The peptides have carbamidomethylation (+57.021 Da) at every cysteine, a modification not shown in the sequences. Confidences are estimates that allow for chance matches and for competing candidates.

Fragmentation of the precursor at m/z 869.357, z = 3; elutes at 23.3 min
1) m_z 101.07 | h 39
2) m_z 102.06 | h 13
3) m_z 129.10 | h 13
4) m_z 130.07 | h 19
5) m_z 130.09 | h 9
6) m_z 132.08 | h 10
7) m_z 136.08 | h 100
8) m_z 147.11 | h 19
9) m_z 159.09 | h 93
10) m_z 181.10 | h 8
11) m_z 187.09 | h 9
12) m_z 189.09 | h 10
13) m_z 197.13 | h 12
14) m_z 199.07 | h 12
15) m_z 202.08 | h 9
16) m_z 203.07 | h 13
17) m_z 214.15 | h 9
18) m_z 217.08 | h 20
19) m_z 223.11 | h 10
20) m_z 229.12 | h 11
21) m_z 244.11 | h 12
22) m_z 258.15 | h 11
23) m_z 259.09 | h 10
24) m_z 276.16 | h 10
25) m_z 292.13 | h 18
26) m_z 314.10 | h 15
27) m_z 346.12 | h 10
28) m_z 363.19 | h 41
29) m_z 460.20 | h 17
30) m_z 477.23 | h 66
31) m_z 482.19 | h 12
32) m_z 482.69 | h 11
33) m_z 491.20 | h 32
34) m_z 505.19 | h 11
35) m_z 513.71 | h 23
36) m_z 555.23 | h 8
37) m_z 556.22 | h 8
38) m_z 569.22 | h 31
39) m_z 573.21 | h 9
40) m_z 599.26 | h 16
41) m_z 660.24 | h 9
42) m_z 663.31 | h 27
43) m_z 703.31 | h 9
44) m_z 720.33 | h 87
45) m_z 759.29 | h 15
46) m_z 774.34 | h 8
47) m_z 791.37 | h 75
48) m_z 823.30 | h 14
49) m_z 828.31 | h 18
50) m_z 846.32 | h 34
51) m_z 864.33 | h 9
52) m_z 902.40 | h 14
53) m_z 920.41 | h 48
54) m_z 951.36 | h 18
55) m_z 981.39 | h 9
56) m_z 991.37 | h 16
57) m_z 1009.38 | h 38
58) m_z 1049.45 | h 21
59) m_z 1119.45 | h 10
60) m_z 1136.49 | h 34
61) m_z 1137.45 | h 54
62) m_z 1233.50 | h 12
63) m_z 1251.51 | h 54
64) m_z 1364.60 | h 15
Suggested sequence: WNTGMGGCSYQIDSEEAGWNSEK - 99%
Formula: C109H156N30O41S2 | Calculated monoisotopic mass: 2605.0486 Da | Share of listed intensity explained: 67% | Bonds covered: 12 of 22 | From protein: Glutamine synthetase (glnA, A0A177MV67) | Precursor neutral mass: 2605.049 Da | Residues the ladder does not order: W1-Q11
Annotation:
136.08: imm(Y)
159.09: imm(W)
720.33: y6
791.37: y7
477.23: y4
1251.51: y11
920.41: y8
363.19: y3
101.07: imm(Q)
1136.49: y10
663.31: y5
1049.45: y9
217.08: int(SE)
147.11: y1
292.13: int(YQ)
460.20: y4-NH3
1364.60: y12
902.40: y8-H2O
102.06: imm(E)
129.10: y1-H2O
203.07: int(DS)
1233.50: y11-H2O
244.11: int(GW)
199.07: int(SE-H2O)
258.15: y2-H2O
229.12: int(ID)
259.09: int(EE)
276.16: y2
189.09: int(SE-CO)
346.12: int(SEE)
573.21: b5-NH3
130.09: y1-NH3
202.08: int(NS)
703.31: y6-NH3
774.34: y7-NH3

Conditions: The sample is from Methylomonas sp. Sample conditions: strain: DH-1; material: cells; medium: nitrate mineral salts medium with 20% methane. Cleavage enzyme: trypsin. Tandem mass spectra were obtained on Q Exactive Plus by means of HCD fragmentation.